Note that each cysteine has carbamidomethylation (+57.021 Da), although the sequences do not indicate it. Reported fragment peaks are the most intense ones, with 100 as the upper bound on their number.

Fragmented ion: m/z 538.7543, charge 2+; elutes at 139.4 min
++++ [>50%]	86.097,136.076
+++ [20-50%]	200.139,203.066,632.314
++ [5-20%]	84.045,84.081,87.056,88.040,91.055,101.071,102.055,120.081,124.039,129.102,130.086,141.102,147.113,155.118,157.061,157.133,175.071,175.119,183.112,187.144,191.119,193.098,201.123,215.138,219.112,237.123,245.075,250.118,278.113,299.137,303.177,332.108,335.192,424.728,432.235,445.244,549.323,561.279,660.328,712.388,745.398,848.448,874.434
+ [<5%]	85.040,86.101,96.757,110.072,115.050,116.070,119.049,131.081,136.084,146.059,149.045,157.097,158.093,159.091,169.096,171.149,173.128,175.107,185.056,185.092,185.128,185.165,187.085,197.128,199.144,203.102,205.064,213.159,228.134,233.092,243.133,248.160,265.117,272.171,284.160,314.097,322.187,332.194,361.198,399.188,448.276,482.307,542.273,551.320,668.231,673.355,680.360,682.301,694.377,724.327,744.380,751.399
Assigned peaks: imm(E-H2O) 84.045 | imm(L/I) 86.097 | imm(D) 88.040 | imm(E) 102.055 | y1-NH3 158.093 | imm(W) 159.091 | a2 175.071 | y1 175.119 | b2-H2O 185.056 | b2 203.066 | b3-H2O 314.097 | b3 332.108 | y2 361.198 | y3 432.235 | y4 561.279 | y5 632.314 | y6 745.398 | y7 874.434
Candidate peptides: {"SDELAEAWR": "99%"}
Chemical formula: C46H69N13O17 | Error: +0.6 ppm | Share of listed intensity explained: 34% | Source protein: Glucose-6-phosphate 1-dehydrogenase (TRIADDRAFT_24087, B3RUQ3)

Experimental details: Sample species: Trichoplax sp. H2. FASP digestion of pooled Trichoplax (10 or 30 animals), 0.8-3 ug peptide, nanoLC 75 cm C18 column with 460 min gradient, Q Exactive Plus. The sample: material: whole animals. The digestion used trypsin. Peptide fragmentation: HCD.